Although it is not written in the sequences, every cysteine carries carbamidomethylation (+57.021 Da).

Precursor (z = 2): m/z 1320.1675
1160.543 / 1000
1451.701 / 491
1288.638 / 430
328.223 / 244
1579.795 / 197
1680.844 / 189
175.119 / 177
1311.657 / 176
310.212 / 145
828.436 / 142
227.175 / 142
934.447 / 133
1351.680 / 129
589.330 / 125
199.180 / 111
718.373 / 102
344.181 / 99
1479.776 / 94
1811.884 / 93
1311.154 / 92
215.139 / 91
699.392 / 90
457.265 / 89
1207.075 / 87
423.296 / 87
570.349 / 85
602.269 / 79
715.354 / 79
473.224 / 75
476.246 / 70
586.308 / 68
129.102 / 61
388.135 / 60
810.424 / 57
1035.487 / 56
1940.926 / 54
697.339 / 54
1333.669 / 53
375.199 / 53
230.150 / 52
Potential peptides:
- LITLEEEMTKYKPESEELTAER, 0.99
Backbone bonds with an ion: 16 of 21; From protein: Protein disulfide-isomerase (P4HB, P07237); Measured neutral mass: 2638.320 Da
What each peak is:
1160.543 / 1000 = y10
1451.701 / 491 = y12
1288.638 / 430 = y11
328.223 / 244 = b3
1579.795 / 197 = y13
1680.844 / 189 = y14
175.119 / 177 = y1
1311.657 / 176 = prec-NH3++
310.212 / 145 = b3-H2O
828.436 / 142 = b7
227.175 / 142 = b2
934.447 / 133 = y8
1351.680 / 129 = b11
589.330 / 125 = y5
199.180 / 111 = a2
718.373 / 102 = y6
344.181 / 99 = internal TLE
1479.776 / 94 = b12
1811.884 / 93 = y15
1311.154 / 92 = prec-H2O++
215.139 / 91 = internal IT
699.392 / 90 = b6
457.265 / 89 = internal ITLE
1207.075 / 87 = y20++
423.296 / 87 = b4-H2O
570.349 / 85 = b5
602.269 / 79 = unassigned
715.354 / 79 = unassigned
473.224 / 75 = internal TLEE
476.246 / 70 = y4
586.308 / 68 = unassigned
129.102 / 61 = unassigned
388.135 / 60 = internal EEE
810.424 / 57 = b7-H2O
1035.487 / 56 = y17++
1940.926 / 54 = y16
697.339 / 54 = unassigned
1333.669 / 53 = b11-H2O
375.199 / 53 = y3
230.150 / 52 = internal TK

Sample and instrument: The sample analysed here came from Homo sapiens. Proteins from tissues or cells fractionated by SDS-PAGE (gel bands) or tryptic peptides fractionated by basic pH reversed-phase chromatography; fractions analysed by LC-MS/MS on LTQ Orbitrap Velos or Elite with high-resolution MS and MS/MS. The sample: clinical group: histologically normal; time: fetal; material: liver; extract: basic reversed-phase peptide fractionation; method: basic reversed-phase fractionation, LTQ Orbitrap Elite; fraction: 07. enzyme=trypsin. Note that fragmentation was by HCD.